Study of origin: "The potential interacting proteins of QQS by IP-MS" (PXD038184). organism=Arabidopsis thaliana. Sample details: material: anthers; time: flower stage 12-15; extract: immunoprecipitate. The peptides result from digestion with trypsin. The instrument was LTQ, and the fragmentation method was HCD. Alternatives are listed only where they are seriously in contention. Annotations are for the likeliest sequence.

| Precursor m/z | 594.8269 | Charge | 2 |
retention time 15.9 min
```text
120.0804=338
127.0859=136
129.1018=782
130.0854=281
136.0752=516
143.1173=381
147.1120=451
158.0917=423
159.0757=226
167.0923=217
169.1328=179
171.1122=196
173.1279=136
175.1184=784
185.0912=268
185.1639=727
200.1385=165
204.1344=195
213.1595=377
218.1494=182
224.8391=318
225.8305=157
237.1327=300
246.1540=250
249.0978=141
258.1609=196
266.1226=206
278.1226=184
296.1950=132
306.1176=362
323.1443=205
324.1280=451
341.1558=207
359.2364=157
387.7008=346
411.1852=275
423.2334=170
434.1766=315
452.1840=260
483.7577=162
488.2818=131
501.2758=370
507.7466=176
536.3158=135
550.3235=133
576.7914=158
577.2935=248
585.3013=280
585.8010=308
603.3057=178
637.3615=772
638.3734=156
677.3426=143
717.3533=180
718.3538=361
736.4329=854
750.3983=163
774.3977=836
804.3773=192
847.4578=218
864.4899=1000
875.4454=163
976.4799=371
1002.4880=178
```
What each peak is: y(1)-H2O at 129.1018, y(1)-NH3 at 130.0854, y(1) at 147.1120, a(2) at 185.1639, y(2) at 204.1344, b(2) at 213.1595, b(3)-H2O at 296.1950, y(7)^2 at 387.7008, y(6) at 677.3426, y(7) at 774.3977, y(8) at 875.4454, y(9) at 976.4799
Rank 1: VLTTPTSD[Carbamidomethyl]LGK (prob. 0.70)
Neutral mass: 1187.639 Da